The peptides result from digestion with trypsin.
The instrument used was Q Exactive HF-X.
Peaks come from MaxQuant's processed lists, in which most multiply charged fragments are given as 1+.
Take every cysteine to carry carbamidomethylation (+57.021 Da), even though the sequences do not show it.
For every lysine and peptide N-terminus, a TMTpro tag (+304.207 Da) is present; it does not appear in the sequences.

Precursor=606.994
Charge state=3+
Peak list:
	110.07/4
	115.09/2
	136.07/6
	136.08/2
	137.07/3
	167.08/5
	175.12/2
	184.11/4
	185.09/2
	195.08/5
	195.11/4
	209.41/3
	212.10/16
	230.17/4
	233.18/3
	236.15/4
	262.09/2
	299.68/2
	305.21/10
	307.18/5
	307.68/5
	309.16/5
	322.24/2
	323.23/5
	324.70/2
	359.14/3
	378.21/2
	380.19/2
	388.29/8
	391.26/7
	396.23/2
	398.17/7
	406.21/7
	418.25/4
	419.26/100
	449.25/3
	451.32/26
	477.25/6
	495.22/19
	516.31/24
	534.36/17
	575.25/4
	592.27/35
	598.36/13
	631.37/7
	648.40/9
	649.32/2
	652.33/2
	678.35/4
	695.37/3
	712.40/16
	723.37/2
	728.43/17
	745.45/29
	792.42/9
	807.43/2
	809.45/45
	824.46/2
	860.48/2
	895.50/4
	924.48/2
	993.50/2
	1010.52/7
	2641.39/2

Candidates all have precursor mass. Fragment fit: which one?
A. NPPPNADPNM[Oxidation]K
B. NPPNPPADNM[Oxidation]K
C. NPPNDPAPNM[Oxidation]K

A
Count the b and y ions that match: 11 for A, 8 for B and 9 for C.

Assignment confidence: 99%
Peak annotations: {"419.26": "b1", "809.45": "y4", "592.27": "int. PPPNAD", "745.45": "y4-CH4SO", "451.32": "y1", "516.31": "b2", "495.22": "int. PPNAD", "534.36": "y2-CH4SO", "712.40": "y3", "212.10": "int. PN", "598.36": "y2", "305.21": "tag ion", "648.40": "y3-CH4SO", "792.42": "y4-NH3", "398.17": "int. PNAD", "391.26": "a1", "406.21": "int. PPPN", "1010.52": "b7", "477.25": "int. PPPNA", "309.16": "int. PPN", "895.50": "b6", "184.11": "int. PN-CO", "195.11": "int. PP", "695.37": "y3-NH3", "359.14": "int. PNM[Oxidation]", "380.19": "int. PPNA", "299.68": "y2++", "807.43": "b5-NH3", "993.50": "b7-NH3", "824.46": "b5", "262.09": "int. NM[Oxidation]", "924.48": "y5", "860.48": "y5-CH4SO"}